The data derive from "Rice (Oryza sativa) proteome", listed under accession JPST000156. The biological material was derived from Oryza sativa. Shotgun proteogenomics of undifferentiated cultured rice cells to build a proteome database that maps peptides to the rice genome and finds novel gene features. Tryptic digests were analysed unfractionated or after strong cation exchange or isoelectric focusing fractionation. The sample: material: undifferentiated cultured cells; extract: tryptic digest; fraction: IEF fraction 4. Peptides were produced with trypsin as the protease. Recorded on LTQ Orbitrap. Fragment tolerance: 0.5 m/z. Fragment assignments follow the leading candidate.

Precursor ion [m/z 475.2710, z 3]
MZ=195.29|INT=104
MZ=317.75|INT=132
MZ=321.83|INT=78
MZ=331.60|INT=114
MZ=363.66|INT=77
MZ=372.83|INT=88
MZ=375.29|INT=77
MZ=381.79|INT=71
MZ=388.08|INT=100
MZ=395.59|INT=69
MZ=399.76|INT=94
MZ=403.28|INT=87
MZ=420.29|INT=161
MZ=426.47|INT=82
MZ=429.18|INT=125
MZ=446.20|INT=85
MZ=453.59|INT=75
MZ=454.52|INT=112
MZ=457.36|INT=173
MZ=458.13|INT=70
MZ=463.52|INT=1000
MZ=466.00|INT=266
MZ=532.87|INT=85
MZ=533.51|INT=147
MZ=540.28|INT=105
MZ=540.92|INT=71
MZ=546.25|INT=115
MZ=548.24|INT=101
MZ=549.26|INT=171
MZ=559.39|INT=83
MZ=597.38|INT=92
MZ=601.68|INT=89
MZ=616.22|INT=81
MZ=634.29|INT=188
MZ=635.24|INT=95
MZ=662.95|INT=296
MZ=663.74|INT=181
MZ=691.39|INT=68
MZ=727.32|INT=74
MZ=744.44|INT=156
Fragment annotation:
420.29  y4
634.29  y6 +TI
317.75  y6(2+)
381.79  y7(2+) +Q
549.26  b5
331.60  b6(2+) +L
446.20  b8(2+) +QT
546.25  b10(2+) +IS
403.28  y4-NH3
635.24  y6 13C
Interpretation: IHNAILQTISEGK
Chance of being right: 99%
Elemental formula: C62H106N18O20
Explained intensity: 22%
Cleavages seen: 6 of 12
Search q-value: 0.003
Protein match: Isocitrate dehydrogenase (Os01g0276100, A0A8J8Y8S3)
Location: 327-339
Taxon: Oryza sativa
Observed mass: 1422.791 Da